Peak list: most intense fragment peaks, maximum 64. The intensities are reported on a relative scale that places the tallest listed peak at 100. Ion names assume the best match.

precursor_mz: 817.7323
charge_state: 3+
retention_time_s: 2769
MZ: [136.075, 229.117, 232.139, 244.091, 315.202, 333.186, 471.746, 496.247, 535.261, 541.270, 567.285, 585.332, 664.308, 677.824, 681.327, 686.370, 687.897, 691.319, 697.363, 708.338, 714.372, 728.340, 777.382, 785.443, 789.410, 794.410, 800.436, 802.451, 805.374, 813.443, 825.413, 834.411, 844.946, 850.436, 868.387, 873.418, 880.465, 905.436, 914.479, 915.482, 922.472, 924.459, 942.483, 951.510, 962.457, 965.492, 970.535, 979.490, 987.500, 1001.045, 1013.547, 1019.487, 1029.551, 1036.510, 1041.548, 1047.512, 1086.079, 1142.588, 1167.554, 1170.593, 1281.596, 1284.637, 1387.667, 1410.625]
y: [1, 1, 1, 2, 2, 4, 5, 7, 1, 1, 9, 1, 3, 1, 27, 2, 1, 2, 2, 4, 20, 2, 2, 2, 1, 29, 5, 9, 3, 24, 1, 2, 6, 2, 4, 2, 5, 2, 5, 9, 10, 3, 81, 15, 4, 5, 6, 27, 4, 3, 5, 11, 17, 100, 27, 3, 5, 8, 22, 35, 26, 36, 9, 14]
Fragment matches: y2 = 232.139, y3 = 333.186, y4 = 496.247, y5 = 567.285, y6 = 681.327, y7 = 794.410, y8 = 922.472, y9 = 979.490, y10 = 1036.510, y11 = 1167.554, y12 = 1281.596, y13 = 1410.625, b5 = 585.332, b6 = 714.372, b7 = 813.443, b8 = 942.483, b8^2+ = 471.746, b9 = 1041.548, b10 = 1170.593, b11 = 1284.637, b12^2+ = 708.338, y7-NH3 = 777.382, y8-NH3 = 905.436, y9-NH3 = 962.457, y10-NH3 = 1019.487, b13-NH3^2+ = 728.340, a7 = 785.443, internal-DL = 229.117, internal-EN = 244.091, immonium Y = 136.075
Interpretation: TVRDLEVEVENMGGQLNAYTGR (very high)
PTMs: none
Formula: C102H167N31O37S
Mass error: -4.4 ppm
Explained intensity: 78%
Bonds covered: 16 of 21
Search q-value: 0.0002
Stretches of unproven order: T1-L5, G21-R22

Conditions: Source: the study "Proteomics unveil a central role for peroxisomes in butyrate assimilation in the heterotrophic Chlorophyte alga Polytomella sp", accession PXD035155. Biological source: Polytomella sp. SAG 198.80. Sample details: strain: SAG 198.80; material: cells; medium: HAP medium with acetate (1 gC/L); time: exponential growth phase. Peptides were generated by digestion with trypsin. Data were collected on Q Exactive HF.